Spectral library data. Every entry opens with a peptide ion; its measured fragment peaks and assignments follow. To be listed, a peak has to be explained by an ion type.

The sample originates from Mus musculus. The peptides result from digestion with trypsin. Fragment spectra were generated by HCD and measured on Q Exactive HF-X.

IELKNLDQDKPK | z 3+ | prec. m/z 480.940
129.102 [100] "y1-H2O+", 215.139 [36] "a2+", 243.133 [16] "b2+", 244.166 [23] "y2+", 543.304 [9] "y9++", 599.848 [12] "y10++"
655.358 [10] "y11-H2O++", 664.362 [12] "y11++", 730.372 [8] "y6+", 843.452 [4] "y7+", 940.465 [3] "y8-NH3+", 957.500 [12] "y8+"
1085.587 [2] "y9+"
Estimated probability: 99%

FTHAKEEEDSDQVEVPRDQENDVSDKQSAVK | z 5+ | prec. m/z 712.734
244.093 [18] "internal-DQ", 246.182 [13] "y2+", 249.123 [23] "b2+", 257.161 [6] "internal-KQ", 259.093 [10] "internal-EE", 330.707 [16] "y6++"
386.180 [23] "b3+", 388.221 [9] "y7++", 431.735 [30] "y8++", 457.225 [16] "b4+", 481.270 [67] "y9++", 486.723 [23] "b8++"
532.312 [16] "y5+", 544.238 [29] "b9++", 587.756 [15] "b10++", 638.989 [46] "y17+++", 682.005 [58] "y18+++", 825.396 [43] "b7-H2O+"
862.466 [100] "y8+", 908.455 [53] "y16++", 954.425 [31] "b8-H2O+", 1022.499 [56] "y18++", 1072.038 [21] "y19++", 1105.497 [9] "b29+++"
1156.502 [12] "b10-H2O+", 1271.517 [9] "b11-H2O+", 1289.533 [19] "b11+", 1300.060 [7] "b22++"
Estimated probability: 99%

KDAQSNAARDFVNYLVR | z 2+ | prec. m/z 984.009
136.076 [19] "immonium Y", 157.108 [2] "y1-H2O+", 158.092 [1] "y1-NH3+", 175.119 [26] "y1+", 216.098 [2] "internal-QS", 226.119 [2] "b2-H2O+"
257.162 [2] "y2-NH3+", 274.187 [2] "y2+", 278.114 [1] "internal-NY", 315.167 [1] "b3+", 370.244 [1] "y3-NH3+", 387.272 [2] "y3+"
550.337 [1] "y4+", 664.377 [2] "y5+", 782.359 [5] "b14-NH3++", 790.883 [3] "b14++", 862.445 [100] "y15++", 975.496 [52] "prec-NH3++"
1025.542 [3] "y8+", 1057.499 [12] "b10+", 1235.642 [1] "y10-NH3+", 1417.669 [2] "b13+", 1693.825 [1] "b15+", 1792.912 [6] "b16+"
Estimated probability: 99%